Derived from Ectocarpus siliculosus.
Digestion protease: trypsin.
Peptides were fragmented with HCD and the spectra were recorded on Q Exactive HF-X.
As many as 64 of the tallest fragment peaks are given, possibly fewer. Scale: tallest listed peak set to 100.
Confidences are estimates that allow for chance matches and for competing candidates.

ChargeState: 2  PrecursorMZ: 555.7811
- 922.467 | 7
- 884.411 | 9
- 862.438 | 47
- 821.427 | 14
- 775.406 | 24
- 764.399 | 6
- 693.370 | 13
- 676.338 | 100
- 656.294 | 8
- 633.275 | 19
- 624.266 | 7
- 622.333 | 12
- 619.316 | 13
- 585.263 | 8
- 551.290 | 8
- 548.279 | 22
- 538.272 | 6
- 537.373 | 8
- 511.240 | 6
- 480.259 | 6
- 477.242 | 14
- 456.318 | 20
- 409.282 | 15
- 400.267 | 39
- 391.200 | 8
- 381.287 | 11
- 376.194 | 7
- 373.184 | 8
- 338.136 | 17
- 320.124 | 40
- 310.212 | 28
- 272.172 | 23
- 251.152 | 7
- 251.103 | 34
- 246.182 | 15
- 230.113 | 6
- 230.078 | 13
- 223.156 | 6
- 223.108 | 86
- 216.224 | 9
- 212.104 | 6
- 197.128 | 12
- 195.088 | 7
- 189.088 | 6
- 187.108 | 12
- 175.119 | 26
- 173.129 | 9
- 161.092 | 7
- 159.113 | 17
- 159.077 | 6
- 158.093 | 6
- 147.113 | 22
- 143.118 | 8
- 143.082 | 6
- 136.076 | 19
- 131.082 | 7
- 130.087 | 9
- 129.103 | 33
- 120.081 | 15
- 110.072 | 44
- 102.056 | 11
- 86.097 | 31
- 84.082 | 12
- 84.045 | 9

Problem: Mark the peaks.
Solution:
175.12	y1
480.26	y4
551.29	y5
622.33	y6
693.37	y7
764.40	y8
821.43	y9
922.47	y10
189.09	b2
158.09	y1-NH3
676.34	y7-NH3
161.09	a2
212.10	int. TGA-H2O
230.11	int. TGA
136.08	imm. Y

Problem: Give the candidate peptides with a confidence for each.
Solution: TSTGAAAAAYAR [99%]
Likely co-fragmented peptide: SYSVGAATGGSR, 2+, precursor 556.77. Ions: b2 251.10, b3 338.14, y4 376.19, y5 477.24, y6 548.28, y7 619.32, y9 775.41, y10 862.44